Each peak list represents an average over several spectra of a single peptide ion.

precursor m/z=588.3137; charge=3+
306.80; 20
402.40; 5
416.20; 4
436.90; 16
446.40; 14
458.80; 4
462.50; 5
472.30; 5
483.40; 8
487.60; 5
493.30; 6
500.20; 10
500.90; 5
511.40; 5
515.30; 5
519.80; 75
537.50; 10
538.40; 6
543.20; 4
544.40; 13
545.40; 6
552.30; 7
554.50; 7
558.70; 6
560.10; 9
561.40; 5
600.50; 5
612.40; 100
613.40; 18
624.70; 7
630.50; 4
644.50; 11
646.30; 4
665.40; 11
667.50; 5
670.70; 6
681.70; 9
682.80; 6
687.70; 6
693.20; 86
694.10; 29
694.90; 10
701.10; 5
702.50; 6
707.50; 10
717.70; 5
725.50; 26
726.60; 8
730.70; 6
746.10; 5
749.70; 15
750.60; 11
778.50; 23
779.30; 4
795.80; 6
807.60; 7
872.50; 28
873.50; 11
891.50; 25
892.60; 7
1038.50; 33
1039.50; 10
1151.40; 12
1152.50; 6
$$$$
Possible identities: {"M[Oxidation]GLAM[Oxidation]ELIM[Oxidation]LPLVQR": "99%"}
Modifications: oxidation on M1, oxidation on M5 and oxidation on M9; Molecular formula: C76H135N19O22S3; Theoretical neutral mass: 1761.9191 Da; Intensity explained: 53%; Cleavages seen: 7 of 14; Protein: Probable phosphoribulokinase (prkB, P0AEX5); Organism: Escherichia coli
Assigned peaks:
mz,ion
306.80,y5^2
402.40,y3
436.90,y7^2
446.40,b8^2
493.30,y8^2
515.30,y4
519.80,b9^2
612.40,y5
613.40,y5 iso1
665.40,b6
681.70,b12^2
707.50,y6-H2O
725.50,y6
726.60,y6 iso1
778.50,b7
872.50,y7
891.50,b8
892.60,b8 iso1
1038.50,b9
1039.50,b9 iso1

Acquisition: The analysed material came from Escherichia coli. Note that fragmentation was by CID. Fragment masses are of low resolution, good to about 0.5 m/z.